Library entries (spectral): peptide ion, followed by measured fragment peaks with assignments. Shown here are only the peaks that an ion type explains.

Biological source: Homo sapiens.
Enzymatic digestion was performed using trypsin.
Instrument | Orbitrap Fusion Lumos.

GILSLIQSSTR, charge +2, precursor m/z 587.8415
1) 891.487(100) "y(8)+"
2) 691.372(78) "y(6)+"
3) 578.287(50) "y(5)+"
4) 143.116(41) "a(2)+"
5) 804.456(38) "y(7)+"
6) 1004.570(31) "y(9)+"
7) 450.229(22) "y(4)+"
8) 353.217(21) "b(4)-H2O+"
9) 171.111(19) "b(2)+"
10) 201.122(14) "int LS"
11) 284.195(14) "b(3)+"
12) 296.195(12) "int ILS-H2O"
13) 175.117(10) "y(1)+"
14) 371.227(10) "b(4)+"
15) 466.302(8) "b(5)-H2O+"
16) 173.127(7) "int LS-CO"
17) 363.198(7) "y(3)+"
18) 561.266(6) "y(5)-NH3+"
19) 314.205(5) "int ILS"
20) 484.309(5) "b(5)+"
21) 276.165(5) "y(2)+"
22) 456.316(4) "a(5)+"
23) 242.148(3) "int IQ"
24) 873.473(3) "y(8)-H2O+"
25) 560.278(3) "y(5)-H2O+"
26) 402.735(3) "y(7)++"
27) 986.558(2) "y(9)-H2O+"
28) 343.234(2) "a(4)+"
How sure: 99%

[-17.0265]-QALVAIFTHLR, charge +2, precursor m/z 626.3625
1) 857.498(100) "y(7)+"
2) 673.377(77) "y(5)+"
3) 395.228(53) "b(4)+"
4) 786.460(51) "y(6)+"
5) 367.234(32) "a(4)+"
6) 466.266(28) "b(5)+"
7) 120.080(23) "F immonium"
8) 296.160(21) "b(3)+"
9) 526.311(21) "y(4)+"
10) 840.472(13) "y(7)-NH3+"
11) 175.119(10) "y(1)+"
12) 288.201(7) "y(2)+"
How sure: 99%

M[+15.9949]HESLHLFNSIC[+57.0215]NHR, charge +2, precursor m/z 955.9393
1) 924.430(100) "prec-CH4SO++ M+1"
2) 923.929(80) "prec-CH4SO++"
3) 1297.602(72) "y(10)+"
4) 1047.465(56) "y(8)+"
5) 1160.543(50) "y(9)+"
6) 947.433(34) "prec-NH3++"
7) 1497.713(27) "y(12)+"
8) 900.400(26) "y(7)+"
9) 285.098(23) "b(2)+"
10) 175.117(22) "y(1)+"
11) 414.141(17) "b(3)+"
12) 221.101(16) "b(2)-CH4SO+"
13) 751.308(16) "b(6)+"
14) 586.250(15) "y(4)+"
15) 350.142(13) "b(3)-CH4SO+"
16) 1626.756(12) "y(13)+"
17) 687.313(12) "b(6)-CH4SO+"
18) 882.403(11) "y(7)-H2O+"
19) 614.254(11) "b(5)+"
20) 1410.683(11) "y(11)+"
21) 786.361(11) "y(6)+"
22) 501.172(11) "b(4)+"
23) 814.384(10) "y(13)++ M+1"
24) 865.390(10) "b(7)+ M+1"
25) 800.396(10) "b(7)-CH4SO+"
26) 864.389(10) "b(7)+"
27) 596.242(9) "b(5)-H2O+"
28) 1280.574(8) "y(10)-NH3+"
29) 1480.679(8) "y(12)-NH3+"
30) 312.178(8) "y(2)+"
31) 813.886(8) "y(13)++"
32) 946.938(7) "prec-H2O++"
33) 1011.458(7) "b(8)+"
34) 723.315(7) "a(6)+"
35) 483.162(7) "b(4)-H2O+"
36) 437.174(6) "b(4)-CH4SO+"
37) 699.330(6) "y(5)+"
38) 550.257(5) "b(5)-CH4SO+"
39) 805.373(5) "y(13)-NH3++"
40) 883.385(5) "y(7)-NH3+"
How sure: 99%